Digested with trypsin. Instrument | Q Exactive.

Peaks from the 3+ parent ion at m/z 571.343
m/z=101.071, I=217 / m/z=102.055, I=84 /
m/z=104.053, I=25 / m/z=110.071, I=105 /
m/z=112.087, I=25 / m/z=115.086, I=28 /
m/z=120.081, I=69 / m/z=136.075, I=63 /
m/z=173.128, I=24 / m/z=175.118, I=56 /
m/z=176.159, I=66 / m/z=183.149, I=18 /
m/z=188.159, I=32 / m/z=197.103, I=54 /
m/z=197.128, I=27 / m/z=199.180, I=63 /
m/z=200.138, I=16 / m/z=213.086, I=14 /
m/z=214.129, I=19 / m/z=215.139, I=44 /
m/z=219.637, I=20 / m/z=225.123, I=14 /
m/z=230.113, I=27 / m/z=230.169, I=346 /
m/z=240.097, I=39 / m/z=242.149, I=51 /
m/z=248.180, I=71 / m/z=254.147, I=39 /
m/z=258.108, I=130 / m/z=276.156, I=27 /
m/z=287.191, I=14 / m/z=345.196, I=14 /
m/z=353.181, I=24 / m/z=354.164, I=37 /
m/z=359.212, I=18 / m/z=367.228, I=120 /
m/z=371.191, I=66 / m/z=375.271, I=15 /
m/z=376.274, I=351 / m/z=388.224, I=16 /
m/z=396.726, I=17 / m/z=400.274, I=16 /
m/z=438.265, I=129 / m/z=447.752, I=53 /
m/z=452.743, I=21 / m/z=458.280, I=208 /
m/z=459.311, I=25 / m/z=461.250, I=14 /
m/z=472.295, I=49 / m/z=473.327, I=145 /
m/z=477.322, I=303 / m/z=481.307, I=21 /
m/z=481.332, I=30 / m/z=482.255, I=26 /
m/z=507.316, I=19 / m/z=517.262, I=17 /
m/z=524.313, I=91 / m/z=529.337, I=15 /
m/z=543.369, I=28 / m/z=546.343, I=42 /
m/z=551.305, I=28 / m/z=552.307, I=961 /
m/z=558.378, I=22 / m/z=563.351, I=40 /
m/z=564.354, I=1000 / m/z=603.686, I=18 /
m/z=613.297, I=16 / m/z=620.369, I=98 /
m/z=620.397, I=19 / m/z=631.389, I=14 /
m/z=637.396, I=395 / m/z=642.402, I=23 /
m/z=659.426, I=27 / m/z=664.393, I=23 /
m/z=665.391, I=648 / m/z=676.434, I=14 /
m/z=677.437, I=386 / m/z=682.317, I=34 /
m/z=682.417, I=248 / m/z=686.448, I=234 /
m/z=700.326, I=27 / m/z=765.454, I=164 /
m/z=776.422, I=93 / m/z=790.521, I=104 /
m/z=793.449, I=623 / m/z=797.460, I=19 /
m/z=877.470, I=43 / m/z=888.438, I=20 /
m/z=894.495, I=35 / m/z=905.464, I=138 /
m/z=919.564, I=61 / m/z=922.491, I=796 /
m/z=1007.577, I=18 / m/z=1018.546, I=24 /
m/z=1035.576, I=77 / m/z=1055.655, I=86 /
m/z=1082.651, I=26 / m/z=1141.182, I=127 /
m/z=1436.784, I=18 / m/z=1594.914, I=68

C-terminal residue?
Lysine, written K.

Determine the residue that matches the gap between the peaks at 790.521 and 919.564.
Observed difference: 129.043. Matching residue: glutamate (E). Residue mass: 129.043.

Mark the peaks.
y1 +K(+229.16) 376.274, y2 +T 477.322, y3 +S 564.354, y4 +I 677.437, y5 +L 790.521, y6 +E 919.564, y7^2+ +Q 524.313, b1 +(+229.16)-H 367.228, b2 +A 438.265, b2^2+ 219.637, b3 +N 552.307, b4 +I 665.391, b5 +Q 793.449, b6 +E 922.491, b7 +L 1035.576, y2-18 459.311, y3-18 546.343, y4-18 659.426, y10-18^2+ 664.393, b5-17 776.422, b5-18^2+ 388.224, b6-17 905.464, b6-18^2+ 452.743, b7-17 1018.546, a4 637.396, a5 765.454, a6 894.495, a7 1007.577, int. QE-28 230.113, int. QE-18 240.097, int. IQ 242.149, int. QE 258.108, int. IQE-18 353.181, int. IQE 371.191, immonium Q 101.071, immonium E 102.055, immonium H 110.071, intact tag 230.169

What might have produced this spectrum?
(+229.16)-HANIQELISTK(+229.16)
How sure: very high, 99%